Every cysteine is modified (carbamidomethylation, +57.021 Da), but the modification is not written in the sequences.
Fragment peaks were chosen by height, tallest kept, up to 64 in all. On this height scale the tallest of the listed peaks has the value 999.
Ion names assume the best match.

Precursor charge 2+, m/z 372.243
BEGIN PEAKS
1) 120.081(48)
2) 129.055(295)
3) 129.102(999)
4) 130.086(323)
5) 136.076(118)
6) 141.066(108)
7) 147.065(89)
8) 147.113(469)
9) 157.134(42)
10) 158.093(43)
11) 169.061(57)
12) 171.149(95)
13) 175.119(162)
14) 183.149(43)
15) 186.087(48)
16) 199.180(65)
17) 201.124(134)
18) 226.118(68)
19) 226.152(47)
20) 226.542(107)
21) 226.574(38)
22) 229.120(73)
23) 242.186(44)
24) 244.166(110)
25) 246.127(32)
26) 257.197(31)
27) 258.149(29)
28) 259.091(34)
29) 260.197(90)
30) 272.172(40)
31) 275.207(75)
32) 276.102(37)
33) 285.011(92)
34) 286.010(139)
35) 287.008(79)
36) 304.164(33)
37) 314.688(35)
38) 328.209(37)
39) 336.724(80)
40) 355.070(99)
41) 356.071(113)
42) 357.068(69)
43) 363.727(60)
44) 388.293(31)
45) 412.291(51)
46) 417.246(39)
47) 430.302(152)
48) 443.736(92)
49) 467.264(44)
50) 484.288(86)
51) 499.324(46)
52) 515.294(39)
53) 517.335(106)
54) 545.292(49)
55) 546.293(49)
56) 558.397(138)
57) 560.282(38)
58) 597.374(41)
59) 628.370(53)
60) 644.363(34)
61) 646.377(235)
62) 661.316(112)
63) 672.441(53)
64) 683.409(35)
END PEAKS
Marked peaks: 147.113 = y1, 260.197 = y2, 430.302 = y4, 558.397 = y5, 672.441 = y6, 336.724 = y6(2+), 186.087 = b2, 484.288 = b5, 597.374 = b6, 129.102 = y1-H2O, 130.086 = y1-NH3, 242.186 = y2-H2O, 412.291 = y4-H2O, 328.209 = y6-NH3(2+), 169.061 = b2-NH3, 467.264 = b5-NH3, 158.093 = a2, 363.727 = parent-NH3(2+)
Candidate sequences:
1) ANKGLIK - 50%
2) ANKGIIK - 50%
The sequence fits with Ile and with Leu.
Measured neutral mass: 742.471 Da

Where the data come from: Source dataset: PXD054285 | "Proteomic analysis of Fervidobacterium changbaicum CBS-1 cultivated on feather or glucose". Derived from Fervidobacterium changbaicum. Experimental condition: strain: CBS-1; genome: CP026721. The proteins had been digested by trypsin. Measured on Orbitrap Exploris 480.